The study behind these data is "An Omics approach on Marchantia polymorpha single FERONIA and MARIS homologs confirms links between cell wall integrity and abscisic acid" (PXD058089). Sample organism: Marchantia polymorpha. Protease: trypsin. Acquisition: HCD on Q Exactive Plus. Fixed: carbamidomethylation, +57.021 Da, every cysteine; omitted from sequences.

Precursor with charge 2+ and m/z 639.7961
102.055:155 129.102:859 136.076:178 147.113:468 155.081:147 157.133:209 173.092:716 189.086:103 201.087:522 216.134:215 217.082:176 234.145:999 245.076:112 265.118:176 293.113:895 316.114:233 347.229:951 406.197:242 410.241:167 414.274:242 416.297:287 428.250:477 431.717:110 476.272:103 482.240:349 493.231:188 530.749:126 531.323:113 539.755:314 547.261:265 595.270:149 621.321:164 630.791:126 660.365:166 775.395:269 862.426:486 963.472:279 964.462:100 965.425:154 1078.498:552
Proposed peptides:
#1 AEDTSDEDLRK, 99%
Formula: C50H83N15O24 | Calculated mass: 1277.5735 Da | Mass error: +3.2 ppm | Share of listed intensity explained: 53% | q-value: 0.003 | Observed mass: 1277.578 Da | Cleavage: one end was not made by the enzyme | Residues whose order the peaks leave open: A1-E2, L9-R10
Annotated peaks: 102.06 = imm. E | 129.10 = y1-H2O | 147.11 = y1 | 173.09 = a2 | 189.09 = int(TS) | 201.09 = b2 | 217.08 = int(DT) | 245.08 = int(ED) | 316.11 = b3 | 416.30 = y3 | 431.72 = y7++ | 482.24 = y8++ | 530.75 = y9-H2O++ | 531.32 = y4 | 539.76 = y9++ | 595.27 = y10-H2O++ | 630.79 = precursor-H2O++ | 660.37 = y5 | 775.40 = y6 | 862.43 = y7 | 963.47 = y8 | 1078.50 = y9